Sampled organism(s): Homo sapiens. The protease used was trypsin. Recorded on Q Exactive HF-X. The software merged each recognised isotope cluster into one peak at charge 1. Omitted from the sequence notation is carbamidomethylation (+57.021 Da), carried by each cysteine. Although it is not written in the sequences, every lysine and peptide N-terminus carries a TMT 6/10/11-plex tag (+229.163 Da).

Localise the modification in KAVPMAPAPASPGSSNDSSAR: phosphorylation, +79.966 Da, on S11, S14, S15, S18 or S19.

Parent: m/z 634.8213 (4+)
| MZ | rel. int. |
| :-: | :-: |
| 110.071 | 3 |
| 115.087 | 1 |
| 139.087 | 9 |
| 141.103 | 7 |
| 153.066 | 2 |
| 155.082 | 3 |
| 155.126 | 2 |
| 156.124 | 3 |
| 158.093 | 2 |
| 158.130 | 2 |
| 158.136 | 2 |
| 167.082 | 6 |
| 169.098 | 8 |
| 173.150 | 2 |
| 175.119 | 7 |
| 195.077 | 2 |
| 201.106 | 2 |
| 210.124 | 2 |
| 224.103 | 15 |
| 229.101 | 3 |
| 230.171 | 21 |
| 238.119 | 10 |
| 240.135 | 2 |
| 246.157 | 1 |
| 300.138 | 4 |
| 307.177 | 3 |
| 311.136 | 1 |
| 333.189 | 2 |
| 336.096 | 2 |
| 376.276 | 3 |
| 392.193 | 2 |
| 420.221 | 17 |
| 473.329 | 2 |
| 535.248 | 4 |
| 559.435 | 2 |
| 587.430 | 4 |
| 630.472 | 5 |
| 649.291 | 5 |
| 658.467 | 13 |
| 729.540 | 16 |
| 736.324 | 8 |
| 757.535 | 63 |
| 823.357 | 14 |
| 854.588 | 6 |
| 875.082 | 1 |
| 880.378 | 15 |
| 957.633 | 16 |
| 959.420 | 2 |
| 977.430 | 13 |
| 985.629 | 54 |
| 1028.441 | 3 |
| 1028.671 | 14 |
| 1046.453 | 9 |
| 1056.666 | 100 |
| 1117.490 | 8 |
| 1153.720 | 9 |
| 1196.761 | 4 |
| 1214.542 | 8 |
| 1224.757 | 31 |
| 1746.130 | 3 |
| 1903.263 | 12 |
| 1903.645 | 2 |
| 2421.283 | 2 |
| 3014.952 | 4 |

Site: S11. Peptide: KAVPMAPAPAS[+79.9663]PGSSNDSSAR. The assignment to S11 agrees with y8 at 823.357, y9 at 880.378 and y10 at 977.430, while the assignment to S14 does not. y8 at 823.357, y9 at 880.378 and y10 at 977.430 will fit S11 but will not fit S15. Ion(s) y4 at 420.221, y8 at 823.357 and y9 at 880.378: match for S11, no match for S18.

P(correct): 0.99
Ion assignments: 1056.666 is b6; 757.535 is b3; 985.629 is b5; 1224.757 is b8; 230.171 is tag ion; 420.221 is y4; 729.540 is a3; 957.633 is a5; 880.378 is y9; 1028.671 is a6; 823.357 is y8; 977.430 is y10; 658.467 is b2; 1046.453 is y11-98; 1153.720 is b7; 1214.542 is y13-98; 736.324 is y7; 169.098 is AP internal; 1117.490 is y12-98; 175.119 is y1; 141.103 is AP-28 internal; 854.588 is b4; 630.472 is a2; 649.291 is y6; 1196.761 is a8; 587.430 is b1; 300.138 is PMA internal; 535.248 is y5; 155.082 is PG internal; 229.101 is PM internal; 959.420 is y10-18; 333.189 is y3; 240.135 is APA internal; 336.096 is PAS[+79.9663] internal; 158.093 is y1-17; 559.435 is a1; 201.106 is PM-28 internal; 246.157 is y2